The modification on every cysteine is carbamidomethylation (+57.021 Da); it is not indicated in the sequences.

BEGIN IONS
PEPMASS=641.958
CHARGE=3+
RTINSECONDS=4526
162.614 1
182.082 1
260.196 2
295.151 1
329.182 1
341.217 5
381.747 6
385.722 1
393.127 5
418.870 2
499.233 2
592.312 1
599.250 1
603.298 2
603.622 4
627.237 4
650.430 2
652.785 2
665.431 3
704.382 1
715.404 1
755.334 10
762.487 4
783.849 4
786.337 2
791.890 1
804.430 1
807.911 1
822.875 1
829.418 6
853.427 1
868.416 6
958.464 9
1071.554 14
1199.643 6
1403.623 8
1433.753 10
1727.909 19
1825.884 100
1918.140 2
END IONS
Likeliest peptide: S[Phospho]RS[Phospho]PHKLEFCVYLK
P(correct): 0.99
Alternatives: none close
Modifications: phosphorylation on S1 and phosphorylation on S3; Molecular formula: C80H128N22O27P2S; Bonds covered: 6 of 13; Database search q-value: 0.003; Neutral mass: 1922.852 Da; Stretches of unproven order: S1-S3, P4-H5, F9-Y12, L13-K14
Ion assignments:
- y2, 260.196
- y6, 829.418
- y7, 958.464
- y8, 1071.554
- y9, 1199.643
- y11, 1433.753
- b3-H3PO4, 393.127
- b5-H3PO4, 627.237
- b6-H3PO4, 755.334
- b7-H3PO4, 868.416
- b8-H3PO4 2+, 499.233
- b10-H3PO4 2+, 652.785
- b11-H3PO4, 1403.623
- b12-H3PO4 2+, 783.849

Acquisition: Source organism: Carassius carassius. Conditions of this sample: material: brain; extract: phosphopeptides (TiO2 enrichment). The protease here was trypsin. Instrument = Q Exactive.